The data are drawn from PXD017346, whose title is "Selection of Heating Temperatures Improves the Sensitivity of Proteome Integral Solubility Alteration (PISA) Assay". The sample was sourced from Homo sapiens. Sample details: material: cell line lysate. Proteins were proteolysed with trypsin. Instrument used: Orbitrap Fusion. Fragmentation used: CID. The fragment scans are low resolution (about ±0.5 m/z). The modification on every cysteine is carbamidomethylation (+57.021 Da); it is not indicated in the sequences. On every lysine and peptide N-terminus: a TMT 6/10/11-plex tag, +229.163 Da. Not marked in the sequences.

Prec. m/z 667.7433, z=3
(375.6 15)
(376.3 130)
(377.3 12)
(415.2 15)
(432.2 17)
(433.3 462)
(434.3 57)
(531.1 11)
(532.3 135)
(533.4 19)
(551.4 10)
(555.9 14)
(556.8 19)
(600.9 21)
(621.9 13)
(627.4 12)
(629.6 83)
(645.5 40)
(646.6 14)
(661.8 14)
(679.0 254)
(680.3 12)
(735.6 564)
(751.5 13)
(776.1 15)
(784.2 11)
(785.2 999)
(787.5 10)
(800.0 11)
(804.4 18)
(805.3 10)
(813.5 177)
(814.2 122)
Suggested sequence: FVNITPAEVGVLVGK
Confidence: high
Molecular formula: C88[13C]8H159N19[15N]2O24 | Calculated monoisotopic mass: 2000.2076 Da | Intensity explained: 89% | Bond coverage: 6 of 14 | Protein: Profilin-1 (PFN1, P07737) | Location: 40-54
Assignments: b13++ 785.2, b12++ 735.6, y2 433.3, b11++ 679.0, b14++ or y14++ 813.5, y3 532.3, y1 376.3, b10++ 629.6, y2 13C 434.3, y4 645.5, b9++ 600.9, y3 13C 533.4, y4 13C 646.6